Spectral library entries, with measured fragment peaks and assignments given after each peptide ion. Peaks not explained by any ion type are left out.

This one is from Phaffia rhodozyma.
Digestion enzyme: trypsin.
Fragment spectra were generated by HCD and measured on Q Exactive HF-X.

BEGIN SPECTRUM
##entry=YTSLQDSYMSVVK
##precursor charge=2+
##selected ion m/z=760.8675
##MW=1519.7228
1257.621 <32.6> y11 M+1
1256.618 <32.6> y11
1056.502 <39.1> y9
1039.473 <20.7> y9-NH3
928.443 <49.1> y8
813.413 <24.7> y7
432.282 <35.7> y4
334.139 <59.3> b3-H2O
265.118 <27.8> b2
247.108 <33.3> b2-H2O
246.181 <18.7> y2
237.123 <71.1> a2
201.123 <17.2> int SL
173.128 <34.1> int SL-CO
147.113 <29.1> y1
136.076 <100.0> Y immonium
130.086 <16.5> y1-NH3
129.102 <44.6> y1-H2O
END SPECTRUM
Posterior probability: 99%

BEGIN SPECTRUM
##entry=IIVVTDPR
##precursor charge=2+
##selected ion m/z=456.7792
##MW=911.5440
686.383 <25.5> y6
587.315 <7.6> y5
488.247 <3.0> y4
326.243 <6.3> b3
272.171 <100.0> y2
255.145 <3.7> y2-NH3
227.175 <25.1> b2
199.180 <40.0> a2
199.144 <3.5> int VV
175.119 <8.9> y1
171.149 <4.9> int VV-CO
END SPECTRUM
Posterior probability: 99%

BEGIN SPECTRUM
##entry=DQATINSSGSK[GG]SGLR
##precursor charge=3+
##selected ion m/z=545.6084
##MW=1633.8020
1106.554 <16.5> y10
992.511 <16.0> y9
905.479 <15.7> y8
818.446 <14.7> y7
432.256 <14.7> y4
345.224 <14.8> y3
328.198 <87.6> y3-NH3
288.203 <19.9> y2
244.093 <38.0> b2
227.066 <12.3> b2-NH3
216.098 <10.5> a2
175.119 <100.0> y1
158.092 <25.7> y1-NH3
END SPECTRUM
Posterior probability: 99%